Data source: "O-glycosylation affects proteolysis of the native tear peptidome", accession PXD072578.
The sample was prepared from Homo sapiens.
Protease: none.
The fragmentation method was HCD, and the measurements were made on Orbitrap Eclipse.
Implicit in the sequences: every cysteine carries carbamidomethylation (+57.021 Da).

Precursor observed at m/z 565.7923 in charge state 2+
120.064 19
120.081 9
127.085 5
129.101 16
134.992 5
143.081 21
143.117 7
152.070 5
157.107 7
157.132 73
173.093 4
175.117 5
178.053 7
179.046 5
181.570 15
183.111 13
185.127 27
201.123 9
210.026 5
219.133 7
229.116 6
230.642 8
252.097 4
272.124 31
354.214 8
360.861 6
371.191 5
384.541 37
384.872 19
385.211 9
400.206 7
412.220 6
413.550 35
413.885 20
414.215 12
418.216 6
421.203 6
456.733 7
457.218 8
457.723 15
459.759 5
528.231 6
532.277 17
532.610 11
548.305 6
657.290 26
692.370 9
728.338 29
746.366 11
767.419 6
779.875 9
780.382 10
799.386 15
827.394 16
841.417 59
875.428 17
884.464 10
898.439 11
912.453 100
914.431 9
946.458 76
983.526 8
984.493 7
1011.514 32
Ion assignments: {"120.064": "y1+", "219.133": "y2+", "746.366": "y7+", "875.428": "y8+", "946.458": "y9+", "185.127": "b2+", "385.211": "b4+", "841.417": "b8+", "912.453": "b9+", "456.733": "b9++", "1011.514": "b10+", "201.123": "y2-H2O+", "157.132": "a2+", "983.526": "a10+", "457.218": "internal NRAD"}
Assignment: AIAENRADAVT
Conf.: 99%
Mods: none
Monoisotopic mass: 1129.5728 Da
Matched intensity: 45%
Bonds covered: 6 of 10
Protein: Lactotransferrin (LTF, P02788)
Precursor neutral mass: 1129.570 Da